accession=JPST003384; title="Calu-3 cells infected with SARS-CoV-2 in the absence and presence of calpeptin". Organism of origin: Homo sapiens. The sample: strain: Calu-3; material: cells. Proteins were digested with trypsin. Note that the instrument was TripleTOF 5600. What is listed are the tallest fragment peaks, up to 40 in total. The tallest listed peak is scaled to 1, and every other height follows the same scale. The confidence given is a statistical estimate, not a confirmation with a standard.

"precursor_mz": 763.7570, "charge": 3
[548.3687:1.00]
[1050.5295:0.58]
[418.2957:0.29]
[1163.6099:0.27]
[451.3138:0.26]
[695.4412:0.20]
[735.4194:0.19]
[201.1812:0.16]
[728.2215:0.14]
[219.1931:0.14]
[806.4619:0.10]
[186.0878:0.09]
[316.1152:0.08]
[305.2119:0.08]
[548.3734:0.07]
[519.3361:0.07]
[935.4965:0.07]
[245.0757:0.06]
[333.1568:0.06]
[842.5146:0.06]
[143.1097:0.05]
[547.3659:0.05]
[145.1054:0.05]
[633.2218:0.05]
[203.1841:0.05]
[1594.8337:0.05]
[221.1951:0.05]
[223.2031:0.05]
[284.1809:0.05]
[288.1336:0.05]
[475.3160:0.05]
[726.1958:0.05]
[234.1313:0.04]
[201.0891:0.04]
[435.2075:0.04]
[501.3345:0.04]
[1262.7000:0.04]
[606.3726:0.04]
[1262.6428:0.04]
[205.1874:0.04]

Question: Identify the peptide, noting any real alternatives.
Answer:
1) [iTRAQ8plex]-ITSEAEDLVANFFPK[iTRAQ8plex]: almost certain

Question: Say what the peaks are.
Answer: y1 (451.3138); y2 (548.3687); y3 (695.4412); y4 (842.5146); b1 (418.2957); b2 (519.3361); b3 (606.3726); b4 (735.4194); b5 (806.4619); b6 (935.4965); b7 (1050.5295); b8 (1163.6099); b9 (1262.7000); b12 (1594.8337); b2-H2O (501.3345); internal AN (186.0878); internal EA (201.0891); internal ED (245.0757); internal AED (316.1152); internal ANF (333.1568); whole tag (305.2119)

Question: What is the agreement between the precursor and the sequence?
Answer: The calculated m/z is 763.7577, so the error is -1.0 ppm.